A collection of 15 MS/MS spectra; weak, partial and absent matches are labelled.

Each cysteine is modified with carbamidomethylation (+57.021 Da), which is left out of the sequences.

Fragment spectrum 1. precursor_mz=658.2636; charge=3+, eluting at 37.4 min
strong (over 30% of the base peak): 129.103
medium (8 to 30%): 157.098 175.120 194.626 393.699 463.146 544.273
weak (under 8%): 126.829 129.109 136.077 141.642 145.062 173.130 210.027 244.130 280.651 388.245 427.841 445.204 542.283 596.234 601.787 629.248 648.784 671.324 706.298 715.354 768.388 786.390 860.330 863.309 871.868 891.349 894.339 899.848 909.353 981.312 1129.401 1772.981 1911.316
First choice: unidentified
Precursor neutral mass: 1971.769 Da

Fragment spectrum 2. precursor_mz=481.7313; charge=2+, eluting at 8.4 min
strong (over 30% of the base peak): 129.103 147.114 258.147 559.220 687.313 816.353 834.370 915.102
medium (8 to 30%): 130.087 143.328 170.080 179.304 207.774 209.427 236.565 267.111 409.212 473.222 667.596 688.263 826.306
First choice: KEEYHEK
Confidence: 75%
Precursor neutral mass: 961.448 Da
Annotation:
m/z 147.114: y1
m/z 834.370: y6
m/z 258.147: b2
m/z 687.313: b5
m/z 816.353: b6
m/z 129.103: y1-H2O
m/z 130.087: y1-NH3
m/z 473.222: precursor-NH3++
m/z 267.111: internal HE
m/z 559.220: internal EEYH

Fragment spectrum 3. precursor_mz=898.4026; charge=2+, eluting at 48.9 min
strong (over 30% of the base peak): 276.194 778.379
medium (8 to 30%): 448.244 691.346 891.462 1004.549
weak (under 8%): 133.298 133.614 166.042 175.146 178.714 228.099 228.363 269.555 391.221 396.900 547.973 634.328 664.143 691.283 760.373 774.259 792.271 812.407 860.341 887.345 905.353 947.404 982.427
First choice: not identified
Precursor neutral mass: 1794.791 Da

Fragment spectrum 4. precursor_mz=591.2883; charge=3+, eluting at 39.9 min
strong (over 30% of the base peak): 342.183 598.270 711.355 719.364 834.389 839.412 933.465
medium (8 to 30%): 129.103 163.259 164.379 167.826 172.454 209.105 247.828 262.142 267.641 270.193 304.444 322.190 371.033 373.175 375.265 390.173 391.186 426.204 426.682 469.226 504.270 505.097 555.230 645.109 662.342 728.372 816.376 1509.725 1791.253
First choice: none found
Precursor neutral mass: 1770.843 Da

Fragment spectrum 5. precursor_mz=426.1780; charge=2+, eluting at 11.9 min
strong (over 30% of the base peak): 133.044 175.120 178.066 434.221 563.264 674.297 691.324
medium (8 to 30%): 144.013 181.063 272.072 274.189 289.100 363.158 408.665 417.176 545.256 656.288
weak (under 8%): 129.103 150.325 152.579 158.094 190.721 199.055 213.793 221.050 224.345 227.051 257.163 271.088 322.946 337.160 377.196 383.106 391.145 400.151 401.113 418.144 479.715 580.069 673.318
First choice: CQEMGAR
Confidence: 60%
Other contenders: CGAECVR (confidence 15%)
More than one sequence is compatible with the scan.
Precursor neutral mass: 850.341 Da
Annotation, assuming the first:
m/z 175.120: y1
m/z 434.221: y4
m/z 563.264: y5
m/z 691.324: y6
m/z 289.100: b2
m/z 418.144: b3
m/z 158.094: y1-NH3
m/z 545.256: y5-H2O
m/z 673.318: y6-H2O
m/z 674.297: y6-NH3
m/z 337.160: y6-H2O++
m/z 271.088: b2-H2O
m/z 272.072: b2-NH3
m/z 401.113: b3-NH3
m/z 133.044: a1
m/z 417.176: precursor-H2O++

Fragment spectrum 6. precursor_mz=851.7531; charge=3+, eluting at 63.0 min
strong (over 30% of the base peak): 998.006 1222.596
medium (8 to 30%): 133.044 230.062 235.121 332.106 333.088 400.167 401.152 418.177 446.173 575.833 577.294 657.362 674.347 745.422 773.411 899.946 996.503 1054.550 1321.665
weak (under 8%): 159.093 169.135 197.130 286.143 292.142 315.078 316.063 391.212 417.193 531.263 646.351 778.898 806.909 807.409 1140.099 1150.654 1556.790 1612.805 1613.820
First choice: unknown
Precursor neutral mass: 2552.237 Da

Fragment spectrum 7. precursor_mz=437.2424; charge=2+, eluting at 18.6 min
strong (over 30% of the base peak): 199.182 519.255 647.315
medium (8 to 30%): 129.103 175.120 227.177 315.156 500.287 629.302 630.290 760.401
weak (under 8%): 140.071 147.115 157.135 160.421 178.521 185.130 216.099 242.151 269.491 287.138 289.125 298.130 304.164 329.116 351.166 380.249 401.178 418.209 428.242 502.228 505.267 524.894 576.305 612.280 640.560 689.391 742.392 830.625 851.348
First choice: LLQTNER
Confidence: 99%
Explained intensity: 78%
Precursor neutral mass: 872.470 Da
Annotation:
m/z 175.120: y1
m/z 304.164: y2
m/z 418.209: y3
m/z 519.255: y4
m/z 647.315: y5
m/z 760.401: y6
m/z 227.177: b2
m/z 287.138: y2-NH3
m/z 401.178: y3-NH3
m/z 502.228: y4-NH3
m/z 629.302: y5-H2O
m/z 630.290: y5-NH3
m/z 315.156: y5-H2O++
m/z 742.392: y6-H2O
m/z 199.182: a2
m/z 428.242: precursor-H2O++
m/z 216.099: internal TN
m/z 242.151: internal LQ

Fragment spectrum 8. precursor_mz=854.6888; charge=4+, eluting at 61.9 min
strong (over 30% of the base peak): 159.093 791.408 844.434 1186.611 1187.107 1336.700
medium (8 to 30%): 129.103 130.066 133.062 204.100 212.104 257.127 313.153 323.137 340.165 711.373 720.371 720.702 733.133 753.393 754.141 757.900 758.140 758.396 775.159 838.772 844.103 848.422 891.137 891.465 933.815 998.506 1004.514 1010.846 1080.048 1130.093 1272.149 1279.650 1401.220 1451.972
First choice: unknown
Precursor neutral mass: 3414.726 Da

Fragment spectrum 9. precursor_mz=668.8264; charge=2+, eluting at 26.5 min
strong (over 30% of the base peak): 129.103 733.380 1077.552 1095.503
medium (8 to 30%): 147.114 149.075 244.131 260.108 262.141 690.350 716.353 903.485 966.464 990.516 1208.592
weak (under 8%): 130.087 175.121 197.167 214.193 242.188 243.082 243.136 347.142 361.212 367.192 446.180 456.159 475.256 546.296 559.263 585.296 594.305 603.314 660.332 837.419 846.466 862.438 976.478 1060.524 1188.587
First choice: none found
Precursor neutral mass: 1335.638 Da

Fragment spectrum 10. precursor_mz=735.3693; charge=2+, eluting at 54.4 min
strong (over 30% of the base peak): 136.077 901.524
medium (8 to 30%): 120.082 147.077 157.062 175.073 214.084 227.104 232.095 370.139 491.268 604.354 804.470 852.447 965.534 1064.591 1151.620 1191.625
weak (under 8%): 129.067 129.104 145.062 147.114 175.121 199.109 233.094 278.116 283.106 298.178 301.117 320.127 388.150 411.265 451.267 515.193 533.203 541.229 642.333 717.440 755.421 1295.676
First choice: no reliable match
Precursor neutral mass: 1468.724 Da

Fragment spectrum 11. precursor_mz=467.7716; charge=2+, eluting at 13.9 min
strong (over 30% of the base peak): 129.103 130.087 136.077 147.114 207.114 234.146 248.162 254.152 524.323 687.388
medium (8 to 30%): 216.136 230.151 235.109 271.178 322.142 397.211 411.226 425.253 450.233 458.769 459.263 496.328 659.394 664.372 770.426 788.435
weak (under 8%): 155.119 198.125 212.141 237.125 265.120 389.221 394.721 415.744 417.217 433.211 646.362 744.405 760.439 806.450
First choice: unassigned
Precursor neutral mass: 933.529 Da

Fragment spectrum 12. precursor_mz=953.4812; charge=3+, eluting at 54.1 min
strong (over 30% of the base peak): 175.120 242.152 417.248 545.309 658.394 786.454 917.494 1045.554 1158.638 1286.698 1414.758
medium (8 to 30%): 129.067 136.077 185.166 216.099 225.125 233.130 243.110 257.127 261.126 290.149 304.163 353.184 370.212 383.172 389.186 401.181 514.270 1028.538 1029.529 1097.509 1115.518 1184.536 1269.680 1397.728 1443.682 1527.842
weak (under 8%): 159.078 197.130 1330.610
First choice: no reliable match
Precursor neutral mass: 2857.422 Da

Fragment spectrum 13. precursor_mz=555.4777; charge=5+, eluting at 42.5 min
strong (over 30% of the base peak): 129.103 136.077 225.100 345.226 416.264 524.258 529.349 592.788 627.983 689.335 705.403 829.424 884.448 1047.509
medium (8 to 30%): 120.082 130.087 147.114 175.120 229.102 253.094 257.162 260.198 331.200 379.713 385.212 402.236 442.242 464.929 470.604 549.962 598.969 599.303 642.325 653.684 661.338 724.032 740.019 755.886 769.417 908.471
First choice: none found
Precursor neutral mass: 2772.352 Da

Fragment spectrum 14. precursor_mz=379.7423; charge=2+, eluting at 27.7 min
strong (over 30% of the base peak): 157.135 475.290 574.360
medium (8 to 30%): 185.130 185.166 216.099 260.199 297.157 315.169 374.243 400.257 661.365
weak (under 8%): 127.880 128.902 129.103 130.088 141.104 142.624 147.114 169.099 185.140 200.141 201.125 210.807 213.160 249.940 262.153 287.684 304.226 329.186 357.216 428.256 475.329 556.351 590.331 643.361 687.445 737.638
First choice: ALVTNIK
Confidence: 95%
Explained intensity: 85%
Protein's organism: Trichoplusia ni
Precursor neutral mass: 757.470 Da
Annotation:
m/z 147.114: y1
m/z 260.199: y2
m/z 374.243: y3
m/z 475.290: y4
m/z 574.360: y5
m/z 287.684: y5++
m/z 687.445: y6
m/z 185.130: b2
m/z 129.103: y1-H2O
m/z 130.088: y1-NH3
m/z 357.216: y3-NH3
m/z 556.351: y5-H2O
m/z 157.135: a2
m/z 185.166: internal LV-CO
m/z 201.125: internal VT
m/z 213.160: internal LV
m/z 216.099: internal TN
m/z 297.157: internal VTN-H2O
m/z 315.169: internal VTN
m/z 329.186: internal TNI
m/z 428.256: internal LVTN

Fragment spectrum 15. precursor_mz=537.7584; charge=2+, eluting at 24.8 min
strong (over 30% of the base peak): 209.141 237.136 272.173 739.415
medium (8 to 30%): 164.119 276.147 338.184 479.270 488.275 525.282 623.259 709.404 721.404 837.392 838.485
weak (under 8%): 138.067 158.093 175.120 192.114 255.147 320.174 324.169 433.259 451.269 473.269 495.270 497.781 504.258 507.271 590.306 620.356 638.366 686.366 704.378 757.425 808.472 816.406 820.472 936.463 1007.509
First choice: no confident match
Precursor neutral mass: 1073.502 Da

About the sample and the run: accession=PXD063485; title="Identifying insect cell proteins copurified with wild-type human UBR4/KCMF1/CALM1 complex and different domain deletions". Sample origin: Trichoplusia ni. Recorded for this sample: strain: High Five cells; material: purified recombinant human UBR4/KCMF1/CALM1 complex with copurified insect proteins; extract: HisTrap affinity and size-exclusion purification. Proteins were subjected to digestion with trypsin. MS/MS on Orbitrap Exploris 480, fragmentation by HCD.